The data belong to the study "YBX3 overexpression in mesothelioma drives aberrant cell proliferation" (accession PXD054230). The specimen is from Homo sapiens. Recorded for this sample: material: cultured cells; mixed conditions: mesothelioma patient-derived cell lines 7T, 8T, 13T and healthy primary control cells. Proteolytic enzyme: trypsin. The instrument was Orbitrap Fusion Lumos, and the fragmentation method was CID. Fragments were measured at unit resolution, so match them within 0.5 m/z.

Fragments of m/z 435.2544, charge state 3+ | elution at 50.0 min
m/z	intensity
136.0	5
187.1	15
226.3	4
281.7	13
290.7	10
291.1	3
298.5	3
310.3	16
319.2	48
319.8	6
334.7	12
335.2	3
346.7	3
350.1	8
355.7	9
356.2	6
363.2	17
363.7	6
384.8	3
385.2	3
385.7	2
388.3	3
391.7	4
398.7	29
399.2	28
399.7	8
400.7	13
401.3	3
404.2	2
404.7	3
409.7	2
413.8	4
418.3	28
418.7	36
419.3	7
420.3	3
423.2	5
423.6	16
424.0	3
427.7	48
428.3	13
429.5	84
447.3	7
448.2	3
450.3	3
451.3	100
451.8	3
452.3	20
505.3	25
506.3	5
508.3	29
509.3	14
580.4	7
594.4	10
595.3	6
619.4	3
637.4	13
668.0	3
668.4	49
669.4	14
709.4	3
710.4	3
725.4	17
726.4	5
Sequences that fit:
#1 [+304.2071]-AAFN[+0.9840]SGK[+304.2071] (confidence 0.95)
Molecular formula: C46[13C]14H96N10[15N]4O17; Matched intensity: 25%; Backbone bonds with an ion: 5 of 6; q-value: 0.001; Organism: Homo sapiens; Stretches of unproven order: A1-A2
Peak assignments: y1 = 451.3, y2 = 508.3, b2 = 447.3, b3 = 594.4, b4 = 709.4, b5^2 = 398.7, b6-18^2 = 418.3, b2 iso1 = 448.2, y2 iso1 = 509.3